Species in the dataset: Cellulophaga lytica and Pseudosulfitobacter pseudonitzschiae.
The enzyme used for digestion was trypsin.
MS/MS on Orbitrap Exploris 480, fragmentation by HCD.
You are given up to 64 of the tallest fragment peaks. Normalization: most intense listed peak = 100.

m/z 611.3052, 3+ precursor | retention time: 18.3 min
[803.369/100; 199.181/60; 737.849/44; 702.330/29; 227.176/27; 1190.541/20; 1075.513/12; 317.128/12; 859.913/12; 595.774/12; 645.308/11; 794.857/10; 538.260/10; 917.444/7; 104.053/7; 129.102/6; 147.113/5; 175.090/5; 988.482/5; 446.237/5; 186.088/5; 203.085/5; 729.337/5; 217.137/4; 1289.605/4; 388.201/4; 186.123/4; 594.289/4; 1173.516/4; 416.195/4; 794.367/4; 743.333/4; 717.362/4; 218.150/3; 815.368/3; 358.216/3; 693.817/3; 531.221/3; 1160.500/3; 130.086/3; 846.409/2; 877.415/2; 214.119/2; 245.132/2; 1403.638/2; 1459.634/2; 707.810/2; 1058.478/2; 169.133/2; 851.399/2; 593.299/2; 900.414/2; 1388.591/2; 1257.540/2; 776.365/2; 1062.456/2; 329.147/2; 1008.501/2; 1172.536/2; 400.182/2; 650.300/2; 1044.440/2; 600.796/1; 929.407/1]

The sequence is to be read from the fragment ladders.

The precursor at m/z 611.3052, charge 3+, has a neutral mass of 1830.894 Da.

The y series goes from the C-terminus, and its starting value is water plus a proton (19.018):
y1 147.113: +128.095 = K
y2 218.150: +71.037 = A
y4 446.237: +228.087 = perhaps M + P, or N + N (order unknown)
y6 717.362: +271.125 = perhaps D + R (order unknown)
y7 846.409: +129.047 = E
y8 917.444: +71.035 = A
y9 988.482: +71.038 = A
y10 1075.513: +87.031 = S
y11 1190.541: +115.028 = D
y12 1289.605: +99.064 = V
From the final y ion to the whole peptide (MH+): 542.30 = residues not identified by this step

From a start of one proton (1.007), the b ions read from the N-terminal end:
b2 227.176: +226.169 = a gap consistent with L/I + L/I
b3 358.216: +131.040 = M

Given the precursor mass, the b ion at 358.216 and the y ion at 1289.605 break bonds that are 185.09 apart: perhaps A + N, or G + Q (order unknown)

Partial sequence: <226.169>M<185.09>VDSAAE<271.125><228.087>AK.

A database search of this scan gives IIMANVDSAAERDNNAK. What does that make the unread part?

The gap of 226.169 is II, calculated 226.168.
The gap of 185.09 is AN, calculated 185.080.
The gap of 271.125 is RD, calculated 271.128.
The gap of 228.087 is NN, calculated 228.086.
Whole peptide: calculated 1830.889 Da, measured 1830.894.

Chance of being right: 99%
Assignments:
| m/z | ion |
|---|---|
| 104.053 | Imm-M |
| 129.102 | y1-H2O |
| 130.086 | y1-NH3 |
| 147.113 | y1 |
| 175.090 | int(MA-CO) |
| 186.088 | int(AN) |
| 186.123 | int(NV-CO) |
| 199.181 | a2 |
| 203.085 | int(MA) |
| 214.119 | int(NV) |
| 217.137 | int(IM-CO) |
| 218.150 | y2 |
| 227.176 | b2 |
| 245.132 | int(IM) |
| 317.128 | int(MAN) |
| 329.147 | int(NVD) |
| 358.216 | b3 |
| 400.182 | int(ANVD) |
| 416.195 | int(MANV) |
| 446.237 | y4 |
| 538.260 | y10++ |
| 595.774 | y11++ |
| 645.308 | y12++ |
| 693.817 | y13-NH3++ |
| 702.330 | y13++ |
| 717.362 | y6 |
| 729.337 | y14-NH3++ |
| 737.849 | y14++ |
| 794.367 | y15-H2O++ |
| 794.857 | y15-NH3++ |
| 803.369 | y15++ |
| 846.409 | y7 |
| 851.399 | y16-NH3++ |
| 859.913 | y16++ |
| 900.414 | y8-NH3 |
| 917.444 | y8 |
| 988.482 | y9 |
| 1058.478 | y10-NH3 |
| 1075.513 | y10 |
| 1172.536 | y11-H2O |
| 1173.516 | y11-NH3 |
| 1190.541 | y11 |
| 1289.605 | y12 |